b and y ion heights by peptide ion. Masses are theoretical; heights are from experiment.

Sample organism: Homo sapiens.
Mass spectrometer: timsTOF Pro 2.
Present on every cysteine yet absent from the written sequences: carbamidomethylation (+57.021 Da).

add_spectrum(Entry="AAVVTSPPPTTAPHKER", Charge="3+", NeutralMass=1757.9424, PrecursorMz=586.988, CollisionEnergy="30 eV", peaks=[(242.150, 10, "b3+"), (341.218, 17, "b4+"), (369.206, 10, "y6++"), (419.730, 6, "y7++"), (442.266, 17, "b5+"), (470.254, 19, "y8++"), (518.780, 20, "y9++"), (529.298, 10, "b6+"), (567.307, 40, "y10++"), (569.315, 4, "y4+"), (615.833, 100, "y11++"), (659.349, 56, "y12++"), (664.354, 11, "b14++"), (666.368, 21, "y5+"), (709.873, 41, "y13++"), (737.405, 9, "y6+"), (759.407, 48, "y14++"), (808.941, 11, "y15++"), (838.453, 10, "y7+"), (844.460, 5, "y16++"), (939.501, 2, "y8+"), (1036.553, 19, "y9+"), (1133.606, 30, "y10+"), (1230.659, 2, "y11+"), (1317.691, 4, "y12+")])

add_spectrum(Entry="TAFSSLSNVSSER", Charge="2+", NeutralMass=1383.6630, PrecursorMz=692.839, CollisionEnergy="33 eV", peaks=[(304.162, 68, "y2+"), (320.160, 67, "b3+"), (391.194, 60, "y3+"), (407.193, 53, "b4+"), (478.226, 70, "y4+"), (494.225, 85, "b5+"), (607.309, 100, "b6+"), (691.337, 58, "y6+"), (694.341, 98, "b7+"), (778.369, 71, "y7+"), (891.453, 58, "y8+"), (907.452, 31, "b9+"), (978.485, 56, "y9+"), (1065.517, 55, "y10+")])

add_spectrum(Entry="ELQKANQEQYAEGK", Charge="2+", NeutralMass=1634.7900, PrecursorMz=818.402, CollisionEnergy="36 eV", peaks=[(404.214, 97, "y4+"), (567.277, 100, "y5+"), (570.325, 16, "b5+"), (684.367, 36, "b6+"), (695.336, 67, "y6+"), (824.378, 16, "y7+"), (1066.480, 63, "y9+"), (1069.527, 72, "b9+"), (1137.517, 70, "y10+"), (1265.612, 48, "y11+"), (1432.670, 16, "b12+")])

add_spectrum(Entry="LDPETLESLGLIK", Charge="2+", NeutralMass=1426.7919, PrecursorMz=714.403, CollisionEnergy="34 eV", peaks=[(229.118, 62, "b2+"), (260.197, 55, "y2+"), (326.171, 77, "b3+"), (430.302, 25, "y4+"), (455.214, 49, "b4+"), (556.261, 27, "b5+"), (630.419, 69, "y6+"), (669.345, 32, "b6+"), (759.461, 91, "y7+"), (798.388, 27, "b7+"), (872.545, 61, "y8+"), (885.420, 62, "b8+"), (973.593, 100, "y9+"), (1055.526, 64, "b10+"), (1102.635, 84, "y10+"), (1199.688, 59, "y11+"), (1281.694, 48, "b12+")])